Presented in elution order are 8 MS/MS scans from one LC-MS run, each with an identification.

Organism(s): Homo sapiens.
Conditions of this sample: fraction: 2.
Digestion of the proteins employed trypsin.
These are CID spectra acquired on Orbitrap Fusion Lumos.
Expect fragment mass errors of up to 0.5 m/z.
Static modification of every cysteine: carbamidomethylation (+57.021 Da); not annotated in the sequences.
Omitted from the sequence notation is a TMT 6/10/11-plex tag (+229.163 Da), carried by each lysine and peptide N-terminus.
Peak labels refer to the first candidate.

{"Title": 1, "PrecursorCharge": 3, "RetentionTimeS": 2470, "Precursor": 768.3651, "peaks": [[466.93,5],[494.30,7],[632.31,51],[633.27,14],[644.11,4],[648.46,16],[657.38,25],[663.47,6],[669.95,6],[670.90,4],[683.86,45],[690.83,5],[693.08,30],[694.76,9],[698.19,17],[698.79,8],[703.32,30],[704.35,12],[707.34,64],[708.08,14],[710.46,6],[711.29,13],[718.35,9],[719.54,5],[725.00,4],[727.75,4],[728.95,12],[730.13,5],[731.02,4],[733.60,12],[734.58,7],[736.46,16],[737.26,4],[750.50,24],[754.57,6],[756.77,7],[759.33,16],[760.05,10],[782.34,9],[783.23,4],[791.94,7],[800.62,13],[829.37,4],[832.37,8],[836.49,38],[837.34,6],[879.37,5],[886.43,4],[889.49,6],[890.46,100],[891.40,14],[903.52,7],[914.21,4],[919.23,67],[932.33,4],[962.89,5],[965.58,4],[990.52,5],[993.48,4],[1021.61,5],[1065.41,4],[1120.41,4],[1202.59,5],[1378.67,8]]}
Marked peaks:
| m/z | ion |
|---|---|
| 890.46 | b6 |
| 919.23 | y9 or b16-18^2 |
| 707.34 | y14^2 |
| 632.31 | y6 |
| 683.86 | b11-18^2 |
| 836.49 | b14^2 |
| 703.32 | y7 |
| 693.08 | b11^2 |
| 657.38 | b10^2 |
| 759.33 | b5-18 |
| 648.46 | b10-18^2 or b4 |
| 736.46 | b12^2 |
| 891.40 | b6 M+1 |
| 633.27 | y6 M+1 |
| 704.35 | y7 M+1 |
| 832.37 | y8 |
| 698.79 | y14-17^2 or y14-18^2 |
| 791.94 | b13-18^2 |
| 990.52 | y10 |
| 1021.61 | b18^2 |
Interpretation: SEDSELPPQTASEAPSEGSR
Conf.: good
Other possibilities: none
Error: -1.3 ppm
Order not fixed by the main ion series: S1-L6, P7-T10, P15-G18, S19-R20

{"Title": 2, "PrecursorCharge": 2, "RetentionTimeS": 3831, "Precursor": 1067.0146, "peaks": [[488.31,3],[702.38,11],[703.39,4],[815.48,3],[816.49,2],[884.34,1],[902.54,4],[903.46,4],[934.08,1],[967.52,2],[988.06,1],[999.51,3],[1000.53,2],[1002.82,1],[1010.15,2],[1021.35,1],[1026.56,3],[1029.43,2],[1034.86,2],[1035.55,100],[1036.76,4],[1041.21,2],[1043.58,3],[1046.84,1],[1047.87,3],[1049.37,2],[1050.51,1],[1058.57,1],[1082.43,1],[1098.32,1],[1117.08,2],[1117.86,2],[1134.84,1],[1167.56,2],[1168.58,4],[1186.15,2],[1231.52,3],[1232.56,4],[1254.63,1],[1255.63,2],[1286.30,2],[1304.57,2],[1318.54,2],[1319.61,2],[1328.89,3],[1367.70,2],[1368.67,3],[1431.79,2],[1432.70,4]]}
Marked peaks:
| m/z | ion |
|---|---|
| 702.38 | b4 |
| 703.39 | b4 M+1 |
| 902.54 | b6 |
| 488.31 | b2 |
| 815.48 | b5 |
| 1231.52 | y11 |
| 999.51 | b7 |
| 1167.56 | b9 |
| 816.49 | b5 M+1 |
| 1000.53 | b7 M+1 |
Interpretation: EEVDLSPAPESEVEAM(ox)R
Conf.: good
Other possibilities: none
Error: +0.0 ppm
Order not fixed by the main ion series: E1-E2, V3-D4, A8-P9, E10-R17

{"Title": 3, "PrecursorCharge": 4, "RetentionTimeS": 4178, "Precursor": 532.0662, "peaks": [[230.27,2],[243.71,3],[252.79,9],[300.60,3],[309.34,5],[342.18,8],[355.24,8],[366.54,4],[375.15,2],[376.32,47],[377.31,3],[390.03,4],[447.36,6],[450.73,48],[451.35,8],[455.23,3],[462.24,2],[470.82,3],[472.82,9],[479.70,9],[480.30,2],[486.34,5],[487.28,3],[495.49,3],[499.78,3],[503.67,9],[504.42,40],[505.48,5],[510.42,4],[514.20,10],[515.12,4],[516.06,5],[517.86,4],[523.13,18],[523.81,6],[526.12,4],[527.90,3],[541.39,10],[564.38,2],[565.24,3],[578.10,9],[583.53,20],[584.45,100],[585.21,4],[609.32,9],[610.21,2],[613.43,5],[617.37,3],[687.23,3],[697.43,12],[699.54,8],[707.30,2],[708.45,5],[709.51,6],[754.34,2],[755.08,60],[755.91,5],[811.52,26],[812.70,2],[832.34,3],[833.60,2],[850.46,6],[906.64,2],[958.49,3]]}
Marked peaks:
| m/z | ion |
|---|---|
| 584.45 | b7^2 |
| 755.08 | b10^2 |
| 450.73 | b4^2 |
| 376.32 | y1 |
| 504.42 | y2 |
| 811.52 | b11^2 |
| 697.43 | b9^2 |
| 479.70 | y6^2 |
| 252.79 | y2^2 |
| 613.43 | y9^2 |
| 505.48 | y2 M+1 |
| 486.34 | y2-18 |
| 958.49 | y6 |
| 617.37 | y3 |
| 377.31 | y1 M+1 |
Interpretation: SEPKPGLPEDLQK
Conf.: firm
Other possibilities: none
Error: -2.0 ppm
Order not fixed by the main ion series: S1-K4, P5-L7, P8-E9

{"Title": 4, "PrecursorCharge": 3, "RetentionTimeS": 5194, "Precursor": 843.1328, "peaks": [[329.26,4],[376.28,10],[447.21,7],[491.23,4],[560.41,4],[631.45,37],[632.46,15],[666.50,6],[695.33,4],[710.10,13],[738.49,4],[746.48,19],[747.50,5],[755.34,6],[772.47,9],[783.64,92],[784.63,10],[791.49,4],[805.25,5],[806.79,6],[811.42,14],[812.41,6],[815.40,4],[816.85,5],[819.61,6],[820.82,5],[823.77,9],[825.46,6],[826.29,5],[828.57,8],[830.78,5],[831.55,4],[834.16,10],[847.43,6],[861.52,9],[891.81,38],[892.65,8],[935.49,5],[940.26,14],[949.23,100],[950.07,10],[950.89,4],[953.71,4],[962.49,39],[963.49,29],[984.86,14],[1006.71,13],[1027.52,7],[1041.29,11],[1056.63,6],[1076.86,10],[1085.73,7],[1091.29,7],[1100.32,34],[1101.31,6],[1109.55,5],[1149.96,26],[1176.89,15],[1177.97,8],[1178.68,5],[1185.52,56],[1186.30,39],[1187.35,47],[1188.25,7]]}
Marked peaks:
| m/z | ion |
|---|---|
| 949.23 | b13^2 |
| 783.64 | y10^2 |
| 962.49 | b7 or y13^2 |
| 891.81 | b12^2 |
| 631.45 | y4 |
| 1100.32 | y16^2 |
| 746.48 | y5 |
| 632.46 | y4 M+1 |
| 984.86 | b14^2 |
| 940.26 | b13-18^2 |
| 710.10 | y9^2 |
| 1041.29 | b15^2 |
| 376.28 | y1 |
| 1076.86 | b16^2 |
| 834.16 | b11^2 |
| 861.52 | y6 |
| 447.21 | y2 |
| 1056.63 | y15^2 |
| 666.50 | y8^2 |
| 847.43 | b6 |
| 1109.55 | b8 |
| 747.50 | y5 M+1 |
| 560.41 | y3 |
| 329.26 | b1 |
Interpretation: VSTSNEDFSLKDDALAK
Conf.: firm
Other possibilities: none
Error: -0.8 ppm
Order not fixed by the main ion series: T3-E6, L10-K11

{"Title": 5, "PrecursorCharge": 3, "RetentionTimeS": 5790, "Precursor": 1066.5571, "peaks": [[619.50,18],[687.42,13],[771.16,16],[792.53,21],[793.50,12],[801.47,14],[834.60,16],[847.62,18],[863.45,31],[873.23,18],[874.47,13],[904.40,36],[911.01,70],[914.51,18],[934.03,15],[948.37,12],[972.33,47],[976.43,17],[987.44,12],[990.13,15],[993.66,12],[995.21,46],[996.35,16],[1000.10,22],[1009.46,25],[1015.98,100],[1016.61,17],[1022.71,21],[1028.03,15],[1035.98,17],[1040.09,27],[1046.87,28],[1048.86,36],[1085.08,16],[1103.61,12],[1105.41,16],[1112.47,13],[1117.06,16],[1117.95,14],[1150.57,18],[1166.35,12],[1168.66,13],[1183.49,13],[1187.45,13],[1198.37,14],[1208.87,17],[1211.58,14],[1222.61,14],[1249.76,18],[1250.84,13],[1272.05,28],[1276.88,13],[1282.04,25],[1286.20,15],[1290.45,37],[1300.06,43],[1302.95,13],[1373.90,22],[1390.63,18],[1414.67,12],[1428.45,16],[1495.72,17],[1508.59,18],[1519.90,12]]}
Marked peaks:
| m/z | ion |
|---|---|
| 1290.45 | y21^2 or b21^2 |
| 904.40 | y13^2 |
| 863.45 | y6 or b5 |
| 1046.87 | y17^2 |
| 619.50 | b3 |
| 1390.63 | b11 |
| 976.43 | b6 |
| 1495.72 | y9 |
| 1428.45 | y23^2 |
| 1105.41 | b7 |
| 990.13 | y15^2 |
Interpretation: LYLDELEGGGNPGASCKDTSGEIK
Conf.: good
Other possibilities: none
Error: -1.1 ppm
Order not fixed by the main ion series: Y2-L3, D4-L6, G10-N11, P12-S15, C16-K24

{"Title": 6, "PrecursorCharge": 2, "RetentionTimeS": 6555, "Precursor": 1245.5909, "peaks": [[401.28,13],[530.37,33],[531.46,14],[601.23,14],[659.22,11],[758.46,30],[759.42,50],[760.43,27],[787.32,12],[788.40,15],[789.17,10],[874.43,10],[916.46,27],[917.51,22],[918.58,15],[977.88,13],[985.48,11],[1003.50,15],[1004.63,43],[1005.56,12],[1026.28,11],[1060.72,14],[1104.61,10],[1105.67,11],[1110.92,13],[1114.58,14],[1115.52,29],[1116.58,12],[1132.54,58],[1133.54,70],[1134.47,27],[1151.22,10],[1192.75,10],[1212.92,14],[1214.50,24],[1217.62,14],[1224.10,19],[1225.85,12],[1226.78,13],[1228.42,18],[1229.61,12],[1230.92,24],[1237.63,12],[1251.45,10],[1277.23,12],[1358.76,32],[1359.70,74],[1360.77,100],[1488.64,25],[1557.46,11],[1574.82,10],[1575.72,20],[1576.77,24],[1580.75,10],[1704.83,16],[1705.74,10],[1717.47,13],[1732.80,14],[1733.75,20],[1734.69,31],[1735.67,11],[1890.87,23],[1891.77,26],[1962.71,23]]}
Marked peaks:
| m/z | ion |
|---|---|
| 1133.54 | y9 |
| 1132.54 | b8 |
| 759.42 | a5 |
| 1004.63 | y8 |
| 530.37 | y4 |
| 1358.76 | y11 |
| 758.46 | y6 |
| 1115.52 | y9-18 or b8-17 |
| 1134.47 | y9 M+1 |
| 916.46 | b6 |
| 1003.50 | b7 |
| 1732.80 | b13 |
| 1114.58 | b8-18 |
| 601.23 | b3 |
| 531.46 | y4 M+1 |
| 401.28 | y3 |
| 787.32 | b5 |
| 1229.61 | b9 |
| 1005.56 | y8 M+1 |
| 985.48 | b7-18 |
| 1104.61 | a8 |
| 1574.82 | y13 |
Interpretation: ELEGEESEPQEMDIDEILR
Conf.: firm
Other possibilities: none
Error: -0.4 ppm
Order not fixed by the main ion series: E1-E3, G4-E5, M12-D13, I14-D15, I17-R19

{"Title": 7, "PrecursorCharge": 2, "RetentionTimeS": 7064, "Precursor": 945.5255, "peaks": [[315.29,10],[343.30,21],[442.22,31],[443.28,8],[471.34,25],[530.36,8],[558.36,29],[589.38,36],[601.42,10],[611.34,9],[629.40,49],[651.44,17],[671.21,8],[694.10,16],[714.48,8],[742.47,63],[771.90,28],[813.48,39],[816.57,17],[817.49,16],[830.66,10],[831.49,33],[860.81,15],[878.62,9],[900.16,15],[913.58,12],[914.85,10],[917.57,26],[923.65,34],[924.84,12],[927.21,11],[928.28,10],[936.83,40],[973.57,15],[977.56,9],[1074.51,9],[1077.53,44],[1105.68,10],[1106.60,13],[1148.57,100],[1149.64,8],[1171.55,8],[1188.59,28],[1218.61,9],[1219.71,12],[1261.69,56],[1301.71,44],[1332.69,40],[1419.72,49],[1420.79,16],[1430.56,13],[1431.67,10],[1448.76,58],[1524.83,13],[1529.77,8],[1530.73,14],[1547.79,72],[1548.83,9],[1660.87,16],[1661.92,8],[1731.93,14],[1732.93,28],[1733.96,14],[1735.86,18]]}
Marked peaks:
| m/z | ion |
|---|---|
| 1148.57 | y10 |
| 1547.79 | y14 |
| 742.47 | b5 |
| 1448.76 | b11 |
| 1261.69 | y11 |
| 1419.72 | y13 |
| 629.40 | b4 |
| 1077.53 | y9 |
| 1301.71 | b10 |
| 936.83 | precursor-18^2 |
| 1332.69 | y12 |
| 813.48 | b6 |
| 589.38 | y5 |
| 442.22 | y4 |
| 558.36 | b3 |
| 1188.59 | b9 |
| 917.57 | y8 |
| 471.34 | b2 |
| 343.30 | b1 |
| 816.57 | y7 |
| 1420.79 | y13 M+1 |
| 973.57 | b7 |
| 1530.73 | y14-17 |
| 315.29 | a1 |
| 601.42 | a4 |
| 1548.83 | y14 M+1 |
| 1074.51 | b8 |
| 611.34 | b4-18 |
| 1149.64 | y10 M+1 |
| 714.48 | a5 |
| 1171.55 | b9-17 |
| 1529.77 | y14-18 |
| 530.36 | a3 |
Interpretation: IQSAIACTNIFPLGR
Conf.: firm
Other possibilities: none
Error: -1.7 ppm
Order not fixed by the main ion series: P12-R15

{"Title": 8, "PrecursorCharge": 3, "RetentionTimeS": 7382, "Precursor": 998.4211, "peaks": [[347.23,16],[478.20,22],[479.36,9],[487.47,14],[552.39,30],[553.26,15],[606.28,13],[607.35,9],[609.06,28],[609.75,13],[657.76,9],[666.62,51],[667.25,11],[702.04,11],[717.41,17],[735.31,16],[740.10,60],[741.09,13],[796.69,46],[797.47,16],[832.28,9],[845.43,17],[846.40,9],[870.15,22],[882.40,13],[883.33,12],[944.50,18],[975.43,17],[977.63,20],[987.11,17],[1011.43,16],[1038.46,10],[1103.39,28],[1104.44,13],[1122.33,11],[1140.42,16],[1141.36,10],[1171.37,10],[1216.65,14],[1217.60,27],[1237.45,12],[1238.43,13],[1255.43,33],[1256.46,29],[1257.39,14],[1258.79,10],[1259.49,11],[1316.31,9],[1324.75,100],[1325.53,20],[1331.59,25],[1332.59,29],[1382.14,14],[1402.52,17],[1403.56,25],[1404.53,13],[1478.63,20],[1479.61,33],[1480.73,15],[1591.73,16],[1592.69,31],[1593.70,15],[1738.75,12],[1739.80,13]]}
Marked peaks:
| m/z | ion |
|---|---|
| 740.10 | b10^2 |
| 666.62 | b9^2 |
| 796.69 | b11^2 |
| 1255.43 | y10 |
| 552.39 | b7^2 |
| 1256.46 | y10 M+1 |
| 1103.39 | b7 |
| 1331.59 | b9 |
| 478.20 | y4 |
| 870.15 | b12^2 |
| 1478.63 | b10 |
| 845.43 | b5 |
| 717.41 | b4 |
| 1402.52 | y11 |
| 1591.73 | b11 |
| 735.31 | y6 |
| 1011.43 | y8 |
| 347.23 | y3 |
| 1140.42 | y9 |
| 1216.65 | b8 |
| 1104.44 | b7 M+1 |
| 1739.80 | b12 M+1 |
| 882.40 | y7 |
| 1238.43 | y10-17 |
| 606.28 | y5 |
| 1237.45 | y10-18 |
| 1738.75 | b12 |
| 702.04 | y11^2 |
| 1141.36 | y9 M+1 |
| 1258.79 | b18^2 |
| 846.40 | b5 M+1 |
| 479.36 | y4 M+1 |
| 832.28 | y13^2 |
Interpretation: DQDEQEELDFLFDEEM(ox)EQMDGR
Conf.: firm
Other possibilities: none
Error: -0.5 ppm
Order not fixed by the main ion series: D1-E4, D20-R22